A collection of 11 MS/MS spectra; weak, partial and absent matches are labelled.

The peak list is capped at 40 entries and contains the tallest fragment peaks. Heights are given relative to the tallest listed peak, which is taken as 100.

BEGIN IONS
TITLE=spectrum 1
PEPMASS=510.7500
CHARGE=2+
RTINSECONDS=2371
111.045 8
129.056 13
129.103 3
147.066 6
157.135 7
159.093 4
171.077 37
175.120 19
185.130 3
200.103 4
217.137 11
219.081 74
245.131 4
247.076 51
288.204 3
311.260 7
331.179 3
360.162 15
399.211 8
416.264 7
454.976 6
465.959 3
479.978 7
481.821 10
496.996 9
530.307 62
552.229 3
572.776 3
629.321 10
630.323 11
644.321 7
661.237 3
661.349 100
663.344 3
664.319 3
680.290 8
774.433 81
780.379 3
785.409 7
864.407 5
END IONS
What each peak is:
175.120,y1
288.204,y2
416.264,y3
530.307,y4
661.349,y5
331.179,y5²⁺
774.433,y6
247.076,b2
360.162,b3
644.321,y5-NH3
219.081,a2
217.137,int ML-CO
245.131,int ML
Interpretation: DMLMNQLR
Est. probability: 90%
Mods: none
Calculated monoisotopic mass: 1019.4892 Da
Protein: Succinate receptor 1 (SUCNR1, Q9BXA5)
Protein positions: 304-311
Species: Homo sapiens
Residues the ladder does not order: D1-M2

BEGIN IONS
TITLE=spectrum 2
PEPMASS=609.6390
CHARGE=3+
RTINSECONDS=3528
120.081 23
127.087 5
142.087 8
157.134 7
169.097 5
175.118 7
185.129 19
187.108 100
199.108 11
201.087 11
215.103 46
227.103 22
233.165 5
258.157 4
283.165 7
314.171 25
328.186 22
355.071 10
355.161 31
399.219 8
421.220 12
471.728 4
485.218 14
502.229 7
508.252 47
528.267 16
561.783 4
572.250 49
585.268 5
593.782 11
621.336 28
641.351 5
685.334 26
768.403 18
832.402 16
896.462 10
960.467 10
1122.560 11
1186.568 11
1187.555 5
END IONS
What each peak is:
175.118,y1
485.218,y3
572.250,y4
685.334,y5
832.402,y6
960.467,y7
593.782,y9²⁺
215.103,b2
328.186,b3
528.267,b5
641.351,b6
258.157,y2-CH4SO
421.220,y3-CH4SO
508.252,y4-CH4SO
621.336,y5-CH4SO
768.403,y6-CH4SO
896.462,y7-CH4SO
471.728,y7-H2O²⁺
1122.560,y9-CH4SO
561.783,y9-CH4SO²⁺
585.268,y9-NH3²⁺
187.108,a2
157.134,int LA-CO
185.129,int LA
199.108,int PE-CO
201.087,int AE
227.103,int PE
314.171,int LAE
355.161,int PEQ
502.229,int PEQF
120.081,Imm-F
Interpretation: DVLAEIPEQFLSYM[+15.9949]R
Est. probability: 99%
Mods: oxidation on M14
Calculated monoisotopic mass: 1825.8920 Da
Protein: Copine-8 (CPNE8, Q86YQ8)
Protein positions: 526-540
Species: Homo sapiens
Residues the ladder does not order: D1-V2, A4-E5, P7-E8, Y13-M14

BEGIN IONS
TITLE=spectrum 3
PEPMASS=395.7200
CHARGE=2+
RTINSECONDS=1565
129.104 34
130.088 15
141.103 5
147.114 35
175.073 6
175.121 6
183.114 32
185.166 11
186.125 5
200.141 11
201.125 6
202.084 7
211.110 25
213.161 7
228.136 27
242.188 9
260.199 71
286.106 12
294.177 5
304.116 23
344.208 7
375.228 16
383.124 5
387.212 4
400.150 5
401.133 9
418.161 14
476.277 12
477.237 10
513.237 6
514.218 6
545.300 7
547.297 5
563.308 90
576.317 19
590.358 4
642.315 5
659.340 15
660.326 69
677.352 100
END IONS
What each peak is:
147.114,y1
260.199,y2
375.228,y3
476.277,y4
563.308,y5
677.352,y6
228.136,b2
129.104,y1-H2O
130.088,y1-NH3
242.188,y2-H2O
545.300,y5-H2O
659.340,y6-H2O
660.326,y6-NH3
211.110,b2-NH3
513.237,b5-H2O
514.218,b5-NH3
200.141,a2
387.212,precursor-NH3²⁺
202.084,int NS
286.106,int STD-H2O
304.116,int STD
418.161,int NSTD
Interpretation: LNSTDLK
Est. probability: 90%
Mods: none
Calculated monoisotopic mass: 789.4232 Da
Protein: Cytoplasmic dynein 2 heavy chain 1 (DYNC2H1, Q8NCM8)
Protein positions: 2602-2608
Species: Homo sapiens
Residues the ladder does not order: none

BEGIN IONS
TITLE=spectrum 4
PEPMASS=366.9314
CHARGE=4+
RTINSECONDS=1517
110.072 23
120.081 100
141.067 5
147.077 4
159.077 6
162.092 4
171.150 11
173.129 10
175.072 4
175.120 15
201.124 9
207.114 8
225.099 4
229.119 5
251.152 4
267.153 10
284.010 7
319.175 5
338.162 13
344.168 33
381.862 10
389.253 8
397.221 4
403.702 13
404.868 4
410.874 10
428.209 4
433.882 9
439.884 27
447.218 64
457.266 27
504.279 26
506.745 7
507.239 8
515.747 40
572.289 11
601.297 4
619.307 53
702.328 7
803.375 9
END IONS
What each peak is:
175.120,y1
267.153,y4²⁺
403.702,y7²⁺
447.218,y8²⁺
515.747,y9²⁺
344.168,y9³⁺
381.862,y10³⁺
410.874,y11³⁺
439.884,y12³⁺
572.289,b5
803.375,b8
506.745,y9-H2O²⁺
507.239,y9-NH3²⁺
207.114,a2
147.077,int SS-CO
173.129,int SL-CO
175.072,int SS
201.124,int SL
225.099,int HS
251.152,int LH
110.072,Imm-H
120.081,Imm-F
Interpretation: FSSLHSGSEAMRR
Est. probability: 99%
Mods: none
Calculated monoisotopic mass: 1463.6939 Da
Protein: POU domain, class 4, transcription factor 3 (POU4F3, Q15319)
Protein positions: 21-33
Species: Homo sapiens
Residues the ladder does not order: G7-S8, A10-R12

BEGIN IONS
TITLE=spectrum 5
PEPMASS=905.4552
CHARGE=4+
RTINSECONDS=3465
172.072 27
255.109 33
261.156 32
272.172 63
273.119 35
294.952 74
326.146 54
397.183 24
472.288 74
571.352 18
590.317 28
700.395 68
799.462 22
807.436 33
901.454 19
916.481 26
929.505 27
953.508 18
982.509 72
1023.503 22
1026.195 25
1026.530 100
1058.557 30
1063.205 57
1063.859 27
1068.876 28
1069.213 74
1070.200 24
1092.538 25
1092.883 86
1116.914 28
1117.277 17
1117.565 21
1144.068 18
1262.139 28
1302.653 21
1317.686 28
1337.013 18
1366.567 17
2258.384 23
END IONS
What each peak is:
261.156,y2
590.317,y5
807.436,y14²⁺
982.509,y28³⁺
1026.195,y29³⁺
1068.876,y30³⁺
172.072,b2
273.119,b3
799.462,y7-NH3
255.109,b3-H2O
326.146,b4-H2O
397.183,b5-H2O
1069.213,y30³⁺ iso1
Interpretation: GNTAAQMAQILSFNKSGGGGDIHQGFQSLLTEVNK
Est. probability: 90%
Mods: none
Calculated monoisotopic mass: 3617.7896 Da
Protein: Serpin B6 (SERPINB6, P35237)
Protein positions: 47-81
Species: Homo sapiens
Residues the ladder does not order: G1-N2, A8-D21, I22-L30, T31-V33, N34-K35

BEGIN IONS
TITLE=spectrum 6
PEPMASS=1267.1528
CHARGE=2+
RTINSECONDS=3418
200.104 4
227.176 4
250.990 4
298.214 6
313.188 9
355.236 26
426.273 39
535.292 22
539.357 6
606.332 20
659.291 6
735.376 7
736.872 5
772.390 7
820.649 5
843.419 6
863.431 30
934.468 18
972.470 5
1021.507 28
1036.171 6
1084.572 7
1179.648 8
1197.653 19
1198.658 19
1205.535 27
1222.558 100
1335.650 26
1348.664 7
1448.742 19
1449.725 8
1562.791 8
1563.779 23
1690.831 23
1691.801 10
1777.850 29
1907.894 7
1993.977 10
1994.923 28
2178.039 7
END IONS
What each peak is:
535.292,y5
606.332,y6
735.376,y7
863.431,y9
934.468,y10
1021.507,y11
1449.725,y14
1563.779,y15
1907.894,y19
1994.923,y20
227.176,b2
355.236,b3
426.273,b4
539.357,b5
1084.572,b11
1197.653,b12
1179.648,b12-H2O
200.104,int QA
313.188,int LQA
1198.658,b12 iso1
Interpretation: LLQALSESGANLLW[+15.9949]SAGAEAGTMVK
Est. probability: 90%
Mods: oxidation on W14
Calculated monoisotopic mass: 2532.2894 Da
Protein: Dead end protein homolog 1 (DND1, Q8IYX4)
Protein positions: 328-352
Species: Homo sapiens
Residues the ladder does not order: E7-A10, L13-W14, G17-A18, G21-K25

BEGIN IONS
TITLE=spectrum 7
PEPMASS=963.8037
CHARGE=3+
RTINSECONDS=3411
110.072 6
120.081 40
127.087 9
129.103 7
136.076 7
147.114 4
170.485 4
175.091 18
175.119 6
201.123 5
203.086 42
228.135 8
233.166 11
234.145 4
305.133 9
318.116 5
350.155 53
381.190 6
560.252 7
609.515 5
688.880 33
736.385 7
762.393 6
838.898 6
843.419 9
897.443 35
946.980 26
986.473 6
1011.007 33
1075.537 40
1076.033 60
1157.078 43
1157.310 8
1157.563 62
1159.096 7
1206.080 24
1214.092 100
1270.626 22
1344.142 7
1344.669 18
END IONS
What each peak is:
175.119,y1
688.880,y11²⁺
897.443,y15²⁺
946.980,y16²⁺
1011.007,y17²⁺
1075.537,y18²⁺
1157.078,y19²⁺
1214.092,y20²⁺
1270.626,y21²⁺
1344.142,y22²⁺
203.086,b2
350.155,b3
560.252,b5-NH3
175.091,a2
228.135,int IN
120.081,Imm-F
136.076,Imm-Y
1076.033,y18²⁺ iso1
Interpretation: AMFINYEQVNMGDRFGQIMIENLR
Est. probability: 90%
Mods: none
Calculated monoisotopic mass: 2888.3772 Da
Protein: Leucine carboxyl methyltransferase 1 (LCMT1, Q9UIC8)
Protein positions: 223-246
Species: Homo sapiens
Residues the ladder does not order: A1-M2, N10-D13, R14-L23

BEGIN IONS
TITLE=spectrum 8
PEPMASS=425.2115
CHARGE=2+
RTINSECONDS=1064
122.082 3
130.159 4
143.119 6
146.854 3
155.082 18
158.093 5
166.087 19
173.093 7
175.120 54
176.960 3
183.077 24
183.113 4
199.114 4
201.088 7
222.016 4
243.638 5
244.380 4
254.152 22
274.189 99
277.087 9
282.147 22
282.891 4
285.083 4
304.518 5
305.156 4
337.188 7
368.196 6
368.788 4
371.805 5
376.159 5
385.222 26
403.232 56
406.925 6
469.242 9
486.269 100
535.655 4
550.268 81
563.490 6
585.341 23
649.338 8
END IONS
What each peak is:
175.120,y1
274.189,y2
403.232,y3
550.268,y4
649.338,y5
201.088,b2
158.093,y1-NH3
385.222,y3-H2O
486.269,y4-CH4SO
585.341,y5-CH4SO
183.077,b2-H2O
282.147,b3-H2O
173.093,a2
277.087,int M[+15.9949]E
Interpretation: EAVM[+15.9949]EVR
Est. probability: 99%
Mods: oxidation on M4
Calculated monoisotopic mass: 848.4062 Da
Protein: Sec1 family domain-containing protein 2 (SCFD2, Q8WU76)
Protein positions: 354-360
Species: Homo sapiens
Residues the ladder does not order: E1-A2

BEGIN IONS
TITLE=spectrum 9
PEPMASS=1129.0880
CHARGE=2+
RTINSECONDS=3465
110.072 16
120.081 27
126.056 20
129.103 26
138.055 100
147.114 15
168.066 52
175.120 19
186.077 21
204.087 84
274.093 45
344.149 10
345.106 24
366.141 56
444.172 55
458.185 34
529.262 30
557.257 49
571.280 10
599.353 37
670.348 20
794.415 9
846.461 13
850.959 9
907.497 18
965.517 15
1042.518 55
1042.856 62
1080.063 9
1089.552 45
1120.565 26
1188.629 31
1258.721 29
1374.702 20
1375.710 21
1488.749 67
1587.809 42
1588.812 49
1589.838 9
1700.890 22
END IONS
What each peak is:
147.114,y1
794.415,y13²⁺
850.959,y14²⁺
907.497,y15²⁺
444.172,b4
557.257,b5
670.348,b6
129.103,y1-H2O
529.262,a5
1120.565,precursor-NH3²⁺
Interpretation: VNDDIIVNWVN[+0.9840]ETLREAKK
Est. probability: 30%
Other possibilities: VNDDIIVN[+0.9840]WVNETLREAKK (25%)

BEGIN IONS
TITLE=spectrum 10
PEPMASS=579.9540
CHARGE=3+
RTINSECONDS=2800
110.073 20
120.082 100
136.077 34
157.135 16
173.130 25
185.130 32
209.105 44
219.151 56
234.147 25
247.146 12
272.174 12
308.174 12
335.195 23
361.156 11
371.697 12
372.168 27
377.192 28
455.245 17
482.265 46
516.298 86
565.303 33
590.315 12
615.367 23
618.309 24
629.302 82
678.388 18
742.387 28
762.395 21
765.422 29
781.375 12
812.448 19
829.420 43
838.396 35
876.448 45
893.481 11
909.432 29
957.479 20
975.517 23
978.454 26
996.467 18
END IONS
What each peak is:
234.147,y2
335.195,y3
482.265,y4
629.302,y5
742.387,y6
371.697,y6²⁺
829.420,y7
957.479,y9
247.146,b2
455.245,b4
618.309,b5
781.375,b6
838.396,b7
909.432,b8
996.467,b9
565.303,y5-CH4SO
678.388,y6-CH4SO
765.422,y7-CH4SO
893.481,y9-CH4SO
978.454,b9-H2O
219.151,a2
590.315,a5
209.105,int AH
308.174,int VAH
372.168,int AHY
110.073,Imm-H
120.082,Imm-F
136.077,Imm-Y
Interpretation: FVAHYYGASLM[+15.9949]FTSK
Est. probability: 99%
Mods: oxidation on M11
Calculated monoisotopic mass: 1736.8232 Da
Protein: Cytoplasmic dynein 2 light intermediate chain 1 (DYNC2LI1, Q8TCX1)
Protein positions: 208-222
Species: Homo sapiens
Residues the ladder does not order: F1-V2, A3-H4, S14-K15

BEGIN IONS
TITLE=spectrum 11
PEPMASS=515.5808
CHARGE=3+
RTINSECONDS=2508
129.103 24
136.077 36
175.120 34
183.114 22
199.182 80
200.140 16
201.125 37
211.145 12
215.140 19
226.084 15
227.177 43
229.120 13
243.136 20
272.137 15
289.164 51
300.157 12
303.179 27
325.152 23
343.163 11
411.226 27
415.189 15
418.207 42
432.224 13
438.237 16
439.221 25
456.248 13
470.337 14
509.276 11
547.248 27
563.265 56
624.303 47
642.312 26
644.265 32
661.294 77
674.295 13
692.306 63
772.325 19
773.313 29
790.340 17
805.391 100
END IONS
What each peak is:
175.120,y1
289.164,y2
418.207,y3
547.248,y4
661.294,y5
790.340,y6
343.163,b3
456.248,b4
642.312,b6
272.137,y2-NH3
644.265,y5-NH3
772.325,y6-H2O
773.313,y6-NH3
325.152,b3-H2O
438.237,b4-H2O
439.221,b4-NH3
509.276,b5-H2O
624.303,b6-H2O
200.140,a2
201.125,int DI-CO
215.140,int IE-CO
229.120,int DI
243.136,int IE
300.157,int DIA
Interpretation: QVDIADIENEENR
Est. probability: 99%
Mods: none
Calculated monoisotopic mass: 1543.7114 Da
Protein: NBAS subunit of NRZ tethering complex (NBAS, A2RRP1)
Protein positions: 2144-2156
Species: Homo sapiens
Residues the ladder does not order: Q1-D3, A5-D6

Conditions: The origin of the sample is Homo sapiens. The protease used was trypsin. Which fragmentation method? HCD.